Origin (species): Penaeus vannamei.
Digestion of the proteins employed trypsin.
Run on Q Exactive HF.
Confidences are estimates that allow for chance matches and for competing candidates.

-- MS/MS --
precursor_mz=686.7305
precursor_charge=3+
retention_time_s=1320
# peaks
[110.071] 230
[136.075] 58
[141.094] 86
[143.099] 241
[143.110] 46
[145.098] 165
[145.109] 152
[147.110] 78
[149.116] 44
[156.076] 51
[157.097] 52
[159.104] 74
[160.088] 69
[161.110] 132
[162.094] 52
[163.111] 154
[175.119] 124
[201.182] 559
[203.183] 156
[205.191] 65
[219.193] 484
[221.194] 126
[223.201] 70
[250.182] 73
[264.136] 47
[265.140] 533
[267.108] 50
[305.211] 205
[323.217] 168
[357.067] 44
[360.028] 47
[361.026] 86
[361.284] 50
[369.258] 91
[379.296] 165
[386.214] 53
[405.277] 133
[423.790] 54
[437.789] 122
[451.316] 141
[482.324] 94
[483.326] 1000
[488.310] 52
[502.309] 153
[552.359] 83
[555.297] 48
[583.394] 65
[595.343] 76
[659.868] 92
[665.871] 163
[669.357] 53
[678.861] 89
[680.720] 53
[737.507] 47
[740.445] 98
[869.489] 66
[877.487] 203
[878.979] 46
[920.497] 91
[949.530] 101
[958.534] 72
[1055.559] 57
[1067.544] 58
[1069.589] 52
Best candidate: [iTRAQ8plex]-K[iTRAQ8plex]HEWESTTK[iTRAQ8plex] (99%)
Formula: C71[13C]21H148N23[15N]3O26
Mass error: +1.1 ppm
Intensity explained: 18%
Backbone bonds with an ion: 7 of 8
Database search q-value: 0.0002
From protein: Spectrin beta chain (C7M84_024728, A0A423U089)
Protein positions: 2327-2335
Taxon: Penaeus vannamei
Measured neutral mass: 2057.170 Da
Order not fixed by the main ion series: S6-T7
Assignments: 110.071 (Imm-H), 305.211 (whole tag), 369.258 (b(1) 2+), 437.789 (b(2) 2+), 451.316 (y(1)), 502.309 (b(3) 2+), 552.359 (y(2)), 595.343 (b(4) 2+), 659.868 (b(5) 2+), 680.720 (prec-H2O 3+), 737.507 (b(1)), 740.445 (y(4)), 869.489 (y(5)), 1055.559 (y(6))